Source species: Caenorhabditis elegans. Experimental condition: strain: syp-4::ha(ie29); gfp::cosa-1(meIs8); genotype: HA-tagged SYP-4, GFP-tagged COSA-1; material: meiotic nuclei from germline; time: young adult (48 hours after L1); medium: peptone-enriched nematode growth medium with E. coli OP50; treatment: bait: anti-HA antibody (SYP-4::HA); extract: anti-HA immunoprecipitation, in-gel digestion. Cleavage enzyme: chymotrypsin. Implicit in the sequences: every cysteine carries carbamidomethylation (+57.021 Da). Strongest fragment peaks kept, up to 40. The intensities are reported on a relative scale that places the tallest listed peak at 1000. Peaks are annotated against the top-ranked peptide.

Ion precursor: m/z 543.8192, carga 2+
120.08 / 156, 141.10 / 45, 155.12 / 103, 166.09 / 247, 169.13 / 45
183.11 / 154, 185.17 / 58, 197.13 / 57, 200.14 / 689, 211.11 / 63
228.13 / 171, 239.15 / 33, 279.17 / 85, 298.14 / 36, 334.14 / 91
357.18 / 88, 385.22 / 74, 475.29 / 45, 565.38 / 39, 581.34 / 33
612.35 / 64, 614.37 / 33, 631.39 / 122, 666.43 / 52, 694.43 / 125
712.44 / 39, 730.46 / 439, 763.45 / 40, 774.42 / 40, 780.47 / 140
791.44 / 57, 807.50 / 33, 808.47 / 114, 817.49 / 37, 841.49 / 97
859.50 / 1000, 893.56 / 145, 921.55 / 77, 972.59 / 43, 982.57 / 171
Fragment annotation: 166.09 y1 | 279.17 y2 | 475.29 y4 | 631.39 y5 | 730.46 y6 | 859.50 y7 | 972.59 y8 | 228.13 b2 | 357.18 b3 | 612.35 b5 | 808.47 b7 | 921.55 b8 | 614.37 y5-NH3 | 841.49 y7-H2O | 211.11 b2-NH3 | 791.44 b7-NH3 | 200.14 a2 | 780.47 a7 | 893.56 a8 | 169.13 internal-PV-CO | 197.13 internal-PV | 385.22 internal-EVR | 120.08 immonium F
Interpretation: NLEVRPVLF
Reliability: 99%
Could also be: -
PTMs: none | Formula: C51H83N13O13 | Share of listed intensity explained: 78% | Bond coverage: 7 of 8 | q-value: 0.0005 | Termini: one end was not made by the enzyme | Order not fixed by the main ion series: P6-V7